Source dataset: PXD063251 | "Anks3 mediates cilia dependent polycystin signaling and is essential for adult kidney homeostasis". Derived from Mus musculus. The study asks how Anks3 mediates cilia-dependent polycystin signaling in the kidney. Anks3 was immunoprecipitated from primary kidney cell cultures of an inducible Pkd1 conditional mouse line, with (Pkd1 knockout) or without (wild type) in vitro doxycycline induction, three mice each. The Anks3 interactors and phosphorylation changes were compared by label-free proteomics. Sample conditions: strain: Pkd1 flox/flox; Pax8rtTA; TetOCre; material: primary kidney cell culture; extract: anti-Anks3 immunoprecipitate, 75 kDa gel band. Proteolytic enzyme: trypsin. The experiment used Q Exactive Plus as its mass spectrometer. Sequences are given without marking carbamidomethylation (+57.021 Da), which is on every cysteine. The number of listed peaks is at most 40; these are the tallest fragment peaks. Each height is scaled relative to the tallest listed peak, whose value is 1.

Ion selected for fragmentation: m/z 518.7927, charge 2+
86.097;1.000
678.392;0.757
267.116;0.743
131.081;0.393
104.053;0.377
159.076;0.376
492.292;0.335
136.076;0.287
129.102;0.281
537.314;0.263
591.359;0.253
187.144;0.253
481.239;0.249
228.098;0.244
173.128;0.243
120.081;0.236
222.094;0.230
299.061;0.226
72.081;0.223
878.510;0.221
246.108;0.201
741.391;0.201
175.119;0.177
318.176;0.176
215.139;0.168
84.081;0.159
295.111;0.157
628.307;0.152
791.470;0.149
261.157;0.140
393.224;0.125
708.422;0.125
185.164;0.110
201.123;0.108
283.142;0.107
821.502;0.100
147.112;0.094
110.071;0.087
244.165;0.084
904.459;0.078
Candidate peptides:
- SASLSVVAFR (0.99)
PTMs: none | Formula: C46H77N13O14 | Precursor mass error: -0.4 ppm | Intensity explained: 51% | Bond coverage: 7 of 9 | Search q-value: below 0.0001 | Protein: Hepatitis A virus cellular receptor 1 homolog (Havcr1, Q5QNS5) | Protein positions: 268-277 | Organism: Mus musculus
Peak annotations:
86.097;1.000 [immonium L/I]
678.392;0.757 [y6]
267.116;0.743 [?]
131.081;0.393 [a2]
104.053;0.377 [?]
159.076;0.376 [b2]
492.292;0.335 [y4]
136.076;0.287 [?]
129.102;0.281 [?]
537.314;0.263 [?]
591.359;0.253 [y5]
187.144;0.253 [?]
481.239;0.249 [?]
228.098;0.244 [b3-H2O]
173.128;0.243 [int SL-CO]
120.081;0.236 [immonium F]
222.094;0.230 [?]
299.061;0.226 [?]
72.081;0.223 [immonium V]
878.510;0.221 [y8]
246.108;0.201 [b3]
741.391;0.201 [?]
175.119;0.177 [y1]
318.176;0.176 [?]
215.139;0.168 [?]
84.081;0.159 [?]
295.111;0.157 [?]
628.307;0.152 [?]
791.470;0.149 [y7]
261.157;0.140 [?]
393.224;0.125 [y3]
708.422;0.125 [?]
185.164;0.110 [?]
201.123;0.108 [int SL]
283.142;0.107 [?]
821.502;0.100 [?]
147.112;0.094 [?]
110.071;0.087 [?]
244.165;0.084 [?]
904.459;0.078 [?]